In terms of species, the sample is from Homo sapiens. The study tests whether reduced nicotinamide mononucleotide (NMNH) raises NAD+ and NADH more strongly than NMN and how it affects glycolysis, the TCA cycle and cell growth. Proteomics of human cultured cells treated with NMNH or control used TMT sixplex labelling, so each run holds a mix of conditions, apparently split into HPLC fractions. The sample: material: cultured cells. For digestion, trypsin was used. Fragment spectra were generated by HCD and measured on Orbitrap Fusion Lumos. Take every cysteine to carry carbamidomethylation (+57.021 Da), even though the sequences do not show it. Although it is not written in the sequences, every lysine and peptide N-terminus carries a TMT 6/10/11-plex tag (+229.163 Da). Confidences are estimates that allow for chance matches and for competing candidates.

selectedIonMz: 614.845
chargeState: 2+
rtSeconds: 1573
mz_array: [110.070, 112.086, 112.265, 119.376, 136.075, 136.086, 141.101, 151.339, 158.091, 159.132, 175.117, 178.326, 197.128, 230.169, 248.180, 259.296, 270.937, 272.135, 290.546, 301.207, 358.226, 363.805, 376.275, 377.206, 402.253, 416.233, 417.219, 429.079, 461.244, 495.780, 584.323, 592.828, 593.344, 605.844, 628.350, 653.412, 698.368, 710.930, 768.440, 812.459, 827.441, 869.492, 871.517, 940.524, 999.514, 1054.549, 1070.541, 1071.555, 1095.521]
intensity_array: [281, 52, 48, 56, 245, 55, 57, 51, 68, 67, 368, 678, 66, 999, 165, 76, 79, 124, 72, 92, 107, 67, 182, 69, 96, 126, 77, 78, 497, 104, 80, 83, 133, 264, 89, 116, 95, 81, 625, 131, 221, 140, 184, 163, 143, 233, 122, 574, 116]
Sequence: ATPEAIQNR
Assignment confidence: confident, 98%
Close rivals: nothing close
Modified residues: only the fixed ones | Theoretical neutral mass: 1227.6774 Da | Bonds covered: 6 of 8 | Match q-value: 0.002 | Protein: RNA-binding protein 41 (RBM41, Q96IZ5) | Residues the ladder does not order: P3-E4, A5-I6
Assignments: 230.169 tag ion | 175.117 y1 | 605.844 parent-H2O++ | 827.441 y7 | 940.524 b7 | 812.459 b6 | 272.135 y2-NH3 | 402.253 b2 | 301.207 b1 | 628.350 b4 | 584.323 y5-NH3 | 417.219 y3 | 158.091 y1-NH3 | 112.086 imm R-NH3